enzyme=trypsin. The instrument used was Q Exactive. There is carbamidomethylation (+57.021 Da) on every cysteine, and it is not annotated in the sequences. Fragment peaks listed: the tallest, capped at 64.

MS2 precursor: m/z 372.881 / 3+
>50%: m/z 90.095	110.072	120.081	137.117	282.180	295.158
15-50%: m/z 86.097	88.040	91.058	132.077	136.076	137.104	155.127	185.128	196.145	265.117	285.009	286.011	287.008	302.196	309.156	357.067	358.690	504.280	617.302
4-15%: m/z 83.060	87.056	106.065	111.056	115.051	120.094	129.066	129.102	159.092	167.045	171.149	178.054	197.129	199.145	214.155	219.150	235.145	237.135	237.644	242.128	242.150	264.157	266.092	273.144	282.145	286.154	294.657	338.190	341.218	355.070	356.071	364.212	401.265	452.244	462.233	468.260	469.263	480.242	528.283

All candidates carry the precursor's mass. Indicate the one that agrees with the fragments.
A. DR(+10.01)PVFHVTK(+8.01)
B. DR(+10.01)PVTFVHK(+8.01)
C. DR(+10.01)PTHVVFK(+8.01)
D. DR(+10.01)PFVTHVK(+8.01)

C
Matches (b and y ions) = 2 for A, 2 for B, 8 for C and 2 for D.

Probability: 99%
Assigned peaks:
- 110.072: imm(H)
- 120.081: imm(F)
- 137.117: y1-H2O
- 309.156: b5++
- 155.127: y1
- 302.196: y2
- 617.302: b5
- 358.690: b6++
- 88.040: a1
- 265.117: b2-NH3
- 480.242: b4
- 282.145: b2
- 401.265: y3
- 462.233: b4-H2O